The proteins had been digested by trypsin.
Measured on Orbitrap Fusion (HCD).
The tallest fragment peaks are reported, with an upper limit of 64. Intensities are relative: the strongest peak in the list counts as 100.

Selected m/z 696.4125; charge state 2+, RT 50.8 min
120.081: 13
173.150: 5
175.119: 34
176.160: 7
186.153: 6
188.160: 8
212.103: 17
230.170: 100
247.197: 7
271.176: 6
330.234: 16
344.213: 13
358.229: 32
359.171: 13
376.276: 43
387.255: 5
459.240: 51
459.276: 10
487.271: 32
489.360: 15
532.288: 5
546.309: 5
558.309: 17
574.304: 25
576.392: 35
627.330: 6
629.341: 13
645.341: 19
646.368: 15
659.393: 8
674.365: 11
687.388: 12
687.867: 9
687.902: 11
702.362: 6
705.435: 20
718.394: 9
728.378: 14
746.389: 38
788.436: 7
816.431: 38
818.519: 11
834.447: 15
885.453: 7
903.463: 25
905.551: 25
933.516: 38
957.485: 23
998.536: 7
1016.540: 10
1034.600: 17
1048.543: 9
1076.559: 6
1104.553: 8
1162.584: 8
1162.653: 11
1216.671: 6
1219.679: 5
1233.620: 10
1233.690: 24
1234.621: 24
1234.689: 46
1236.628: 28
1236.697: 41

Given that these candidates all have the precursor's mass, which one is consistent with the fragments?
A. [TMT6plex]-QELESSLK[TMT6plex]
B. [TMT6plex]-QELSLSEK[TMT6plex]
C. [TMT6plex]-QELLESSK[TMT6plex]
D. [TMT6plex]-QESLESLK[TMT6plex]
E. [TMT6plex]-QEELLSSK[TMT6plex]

Answer: D

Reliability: 0.99
Annotated peaks: whole tag (230.170), y(1) (376.276), b(5) (816.431), y(3) (576.392), b(2) (487.271), b(1) (358.229), b(3) (574.304), b(6) (903.463), y(6) (905.551), y(4) (705.435), y(7) (1034.600), a(1) (330.234), y(2) (489.360), y(4)-H2O(2+) (344.213), b(4) (687.388), prec-NH3(2+) (687.902), y(5) (818.519), a(2) (459.276), b(7) (1016.540), a(4) (659.393), b(7)-H2O (998.536), b(6)-H2O (885.453), a(5) (788.436), a(3) (546.309)